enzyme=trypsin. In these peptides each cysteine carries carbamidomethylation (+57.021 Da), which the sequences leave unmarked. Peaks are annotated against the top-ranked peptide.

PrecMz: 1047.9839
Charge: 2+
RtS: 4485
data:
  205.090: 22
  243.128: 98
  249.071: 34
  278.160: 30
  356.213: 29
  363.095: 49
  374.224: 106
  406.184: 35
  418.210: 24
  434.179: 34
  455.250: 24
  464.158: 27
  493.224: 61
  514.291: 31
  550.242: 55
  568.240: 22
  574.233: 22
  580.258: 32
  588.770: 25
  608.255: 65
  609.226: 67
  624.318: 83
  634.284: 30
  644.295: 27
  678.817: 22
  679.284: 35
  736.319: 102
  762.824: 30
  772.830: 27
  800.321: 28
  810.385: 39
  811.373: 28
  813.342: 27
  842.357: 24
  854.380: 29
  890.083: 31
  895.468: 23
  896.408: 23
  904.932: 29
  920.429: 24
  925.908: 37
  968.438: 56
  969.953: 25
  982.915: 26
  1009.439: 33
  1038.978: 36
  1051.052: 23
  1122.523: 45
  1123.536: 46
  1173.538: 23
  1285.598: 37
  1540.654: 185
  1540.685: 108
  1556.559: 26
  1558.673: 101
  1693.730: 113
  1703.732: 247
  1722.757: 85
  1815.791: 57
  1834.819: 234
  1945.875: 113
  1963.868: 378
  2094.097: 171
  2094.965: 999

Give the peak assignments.
2094.965 (parent); 1963.868 (b17); 1703.732 (b15-H2O); 1834.819 (b16); 1945.875 (b17-H2O); 1540.685 (b14-H2O); 374.224 (y3); 736.319 (b13++); 1558.673 (b14); 243.128 (y2-H2O); 624.318 (y5); 609.226 (b5); 493.224 (internal SYLE); 363.095 (b3); 1123.536 (b10 isotope); 1122.523 (b10); 810.385 (y7); 1285.598 (b11); 1038.978 (parent-H2O++); 1009.439 (b9); 634.284 (b11-H2O++); 356.213 (y3-H2O); 678.817 (b12++)

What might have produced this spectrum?
SCDVFKGNTLYADSYLEI [0.99]

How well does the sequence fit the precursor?
The mass error is -4.0 ppm, as the calculated m/z is 1047.9881.

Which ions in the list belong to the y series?
y3, y5 and y7.

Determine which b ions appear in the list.
b3, b5, b9, b10, b11, b12, b13, b14, b16 and b17.